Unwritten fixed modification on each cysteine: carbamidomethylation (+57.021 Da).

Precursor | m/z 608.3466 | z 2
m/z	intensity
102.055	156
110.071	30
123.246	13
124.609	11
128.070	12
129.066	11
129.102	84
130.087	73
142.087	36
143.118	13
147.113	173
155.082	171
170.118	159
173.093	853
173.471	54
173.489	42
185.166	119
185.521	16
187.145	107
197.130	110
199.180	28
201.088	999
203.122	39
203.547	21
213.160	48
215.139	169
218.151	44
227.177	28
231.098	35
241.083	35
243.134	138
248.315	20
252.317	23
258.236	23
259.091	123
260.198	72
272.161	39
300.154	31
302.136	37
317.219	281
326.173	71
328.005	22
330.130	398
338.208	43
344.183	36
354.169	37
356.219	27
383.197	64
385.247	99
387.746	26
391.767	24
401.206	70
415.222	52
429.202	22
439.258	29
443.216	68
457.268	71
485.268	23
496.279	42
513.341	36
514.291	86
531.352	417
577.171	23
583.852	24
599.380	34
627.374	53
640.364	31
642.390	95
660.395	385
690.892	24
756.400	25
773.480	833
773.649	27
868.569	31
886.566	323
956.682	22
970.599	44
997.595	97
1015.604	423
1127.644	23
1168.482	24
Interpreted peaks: 102.06 is imm. E | 129.10 is y1-H2O | 130.09 is y1-NH3 | 147.11 is y1 | 173.09 is a2 | 199.18 is int IL-CO | 201.09 is b2 | 215.14 is int EI-CO | 227.18 is int IL | 231.10 is int EE-CO | 241.08 is int EE-H2O | 243.13 is int EI | 259.09 is int EE | 260.20 is y2 | 272.16 is int K[hydroxyisobutyryl]G | 302.14 is a3 | 317.22 is y3 | 326.17 is int EK[hydroxyisobutyryl]-H2O | 330.13 is b3 | 338.21 is int EIL-H2O | 344.18 is int EK[hydroxyisobutyryl] | 356.22 is int EIL | 383.20 is int EK[hydroxyisobutyryl]G-H2O | 385.25 is int K[hydroxyisobutyryl]GL | 401.21 is int EK[hydroxyisobutyryl]G | 415.22 is a4 | 439.26 is int LEK[hydroxyisobutyryl]-H2O | 443.22 is b4 | 457.27 is int LEK[hydroxyisobutyryl] | 513.34 is y4-H2O | 514.29 is int LEK[hydroxyisobutyryl]G | 531.35 is y4 | 642.39 is y5-H2O | 660.40 is y5 | 773.48 is y6 | 886.57 is y7 | 997.60 is y8-H2O | 1015.60 is y8
Candidate sequences:
1. AEEILEK[hydroxyisobutyryl]GLK | 90%
Intensity explained: 80% | Backbone bonds with an ion: 8 of 9 | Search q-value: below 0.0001 | Protein: Large ribosomal subunit protein uL5 (Rpl11, Q9CXW4) | Protein positions: 79-88

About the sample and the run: The specimen is from Mus musculus. Proteins were digested with trypsin. Tandem mass spectra were obtained on Q Exactive Plus by means of HCD fragmentation.